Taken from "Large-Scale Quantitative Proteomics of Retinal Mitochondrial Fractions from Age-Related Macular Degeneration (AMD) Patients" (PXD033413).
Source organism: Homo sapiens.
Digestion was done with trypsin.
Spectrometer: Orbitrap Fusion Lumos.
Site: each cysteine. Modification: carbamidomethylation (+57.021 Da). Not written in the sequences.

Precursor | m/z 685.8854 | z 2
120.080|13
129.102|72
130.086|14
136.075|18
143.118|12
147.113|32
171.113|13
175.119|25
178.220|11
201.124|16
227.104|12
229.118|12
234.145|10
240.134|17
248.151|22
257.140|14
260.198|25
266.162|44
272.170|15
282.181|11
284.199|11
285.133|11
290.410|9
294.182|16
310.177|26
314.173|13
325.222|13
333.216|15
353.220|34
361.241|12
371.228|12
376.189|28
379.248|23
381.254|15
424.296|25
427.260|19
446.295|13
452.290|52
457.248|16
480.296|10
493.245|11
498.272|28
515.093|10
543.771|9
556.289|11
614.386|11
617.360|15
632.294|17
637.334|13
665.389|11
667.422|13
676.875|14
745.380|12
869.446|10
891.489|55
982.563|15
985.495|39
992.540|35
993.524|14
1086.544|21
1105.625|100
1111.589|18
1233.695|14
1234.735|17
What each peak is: 147.113 (y(1) +K); 260.198 (y(2) +L); 665.389 (y(5) +YLE); 891.489 (y(7) +PE); 992.540 (y(8) +T); 1105.625 (y(9) +L); 1233.695 (y(10) +K); 617.360 (y(10)++); 266.162 (b(2) +HK); 379.248 (b(3) +L); 480.296 (b(4) +T); 869.446 (b(7) +PEY); 1111.589 (b(9) +LE); 556.289 (b(9)++); 129.102 (y(1)-H2O); 130.086 (y(1)-NH3); 371.228 (y(3)-H2O); 248.151 (b(2)-H2O); 361.241 (b(3)-H2O); 676.875 (parent-H2O++); 632.294 (int. PEYLE); 745.380 (int. PEYLEL); 136.075 (Imm-Y)
Hits:
* HKLTPEYLELK - 0.99
Modifications: none; Calculated mass: 1369.7606 Da; Mass error: -3.1 ppm; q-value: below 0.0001; Species: Homo sapiens; Observed mass: 1369.756 Da